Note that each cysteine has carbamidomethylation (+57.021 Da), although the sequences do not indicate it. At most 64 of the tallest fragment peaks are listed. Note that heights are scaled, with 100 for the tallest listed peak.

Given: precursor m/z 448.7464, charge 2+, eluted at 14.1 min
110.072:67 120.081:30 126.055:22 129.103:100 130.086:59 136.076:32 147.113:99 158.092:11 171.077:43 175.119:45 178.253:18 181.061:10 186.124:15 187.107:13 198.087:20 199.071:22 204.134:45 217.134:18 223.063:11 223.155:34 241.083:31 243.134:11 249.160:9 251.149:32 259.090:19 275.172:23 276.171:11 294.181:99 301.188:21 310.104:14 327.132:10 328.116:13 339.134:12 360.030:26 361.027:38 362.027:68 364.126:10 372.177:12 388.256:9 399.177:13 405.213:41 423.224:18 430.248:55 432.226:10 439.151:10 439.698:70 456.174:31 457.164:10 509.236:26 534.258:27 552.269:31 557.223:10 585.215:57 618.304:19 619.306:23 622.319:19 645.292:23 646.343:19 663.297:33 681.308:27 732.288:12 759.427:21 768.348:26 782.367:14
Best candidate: HLEELAGK - 99%
Modifications: none
Chemical formula: C39H65N11O13
Calculated mass: 895.4763 Da
Taxon: Moorella thermoacetica
Precursor neutral mass: 895.478 Da
Residues the ladder does not order: none
Labelled peaks: 147.11 [y1]; 204.13 [y2]; 275.17 [y3]; 388.26 [y4]; 646.34 [y6]; 759.43 [y7]; 251.15 [b2]; 509.24 [b4]; 622.32 [b5]; 129.10 [y1-H2O]; 130.09 [y1-NH3]; 186.12 [y2-H2O]; 187.11 [y2-NH3]; 223.16 [a2]; 372.18 [int(LEE)]; 110.07 [Imm-H]

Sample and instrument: The sample comes from Moorella thermoacetica ATCC 39073. Recorded for this sample: strain: ATCC 39073. Proteolysis was carried out with trypsin. Note that the data were acquired on Orbitrap Fusion Lumos with HCD fragmentation.